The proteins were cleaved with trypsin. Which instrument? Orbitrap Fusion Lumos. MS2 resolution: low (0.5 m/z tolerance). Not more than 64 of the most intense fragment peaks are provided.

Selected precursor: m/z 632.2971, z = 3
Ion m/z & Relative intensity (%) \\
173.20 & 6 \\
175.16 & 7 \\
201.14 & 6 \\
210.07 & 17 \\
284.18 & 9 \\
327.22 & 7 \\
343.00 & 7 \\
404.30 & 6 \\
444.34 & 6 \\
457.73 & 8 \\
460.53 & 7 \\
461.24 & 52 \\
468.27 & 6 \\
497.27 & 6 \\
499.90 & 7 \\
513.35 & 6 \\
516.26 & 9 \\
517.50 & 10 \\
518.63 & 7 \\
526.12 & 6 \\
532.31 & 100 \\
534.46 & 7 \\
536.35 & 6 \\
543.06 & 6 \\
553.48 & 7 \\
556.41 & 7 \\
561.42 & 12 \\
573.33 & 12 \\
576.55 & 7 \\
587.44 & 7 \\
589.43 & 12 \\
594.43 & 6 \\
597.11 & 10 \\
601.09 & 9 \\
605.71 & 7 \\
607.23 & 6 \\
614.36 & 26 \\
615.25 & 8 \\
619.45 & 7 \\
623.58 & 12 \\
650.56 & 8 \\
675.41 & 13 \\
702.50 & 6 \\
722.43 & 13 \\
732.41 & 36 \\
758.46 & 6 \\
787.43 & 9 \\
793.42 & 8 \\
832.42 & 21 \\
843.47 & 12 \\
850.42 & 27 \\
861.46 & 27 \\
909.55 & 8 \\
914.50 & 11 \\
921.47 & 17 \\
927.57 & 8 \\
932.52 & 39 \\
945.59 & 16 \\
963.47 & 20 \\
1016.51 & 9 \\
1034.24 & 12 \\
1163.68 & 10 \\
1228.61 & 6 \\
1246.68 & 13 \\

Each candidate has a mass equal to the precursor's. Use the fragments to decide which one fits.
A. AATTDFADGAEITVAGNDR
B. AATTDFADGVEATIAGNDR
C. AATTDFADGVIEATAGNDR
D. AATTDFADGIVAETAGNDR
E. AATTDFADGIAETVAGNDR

E
In terms of matched b and y ions, the counts are 11 for A, 8 for B, 8 for C, 10 for D and 14 for E.

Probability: 99%
Ions assigned: 175.16 [y1 +R]; 404.30 [y3 +ND]; 461.24 [y4 +G]; 532.31 [y5 +A]; 732.41 [y7 +TV]; 861.46 [y8 +E]; 932.52 [y9 +A]; 607.23 [b6]; 793.42 [b8 +AD]; 850.42 [b9 +G]; 963.47 [b10 +I]; 1163.68 [b12 +AE]; 614.36 [y6-NH3]; 843.47 [y8-H2O]; 914.50 [y9-H2O]; 457.73 [y9-H2O++]; 327.22 [b4-H2O]; 832.42 [b9-H2O]; 1016.51 [b11-H2O]; 573.33 [b12-H2O++]; 1246.68 [b13-H2O]; 615.25 [y6-NH3 isotope]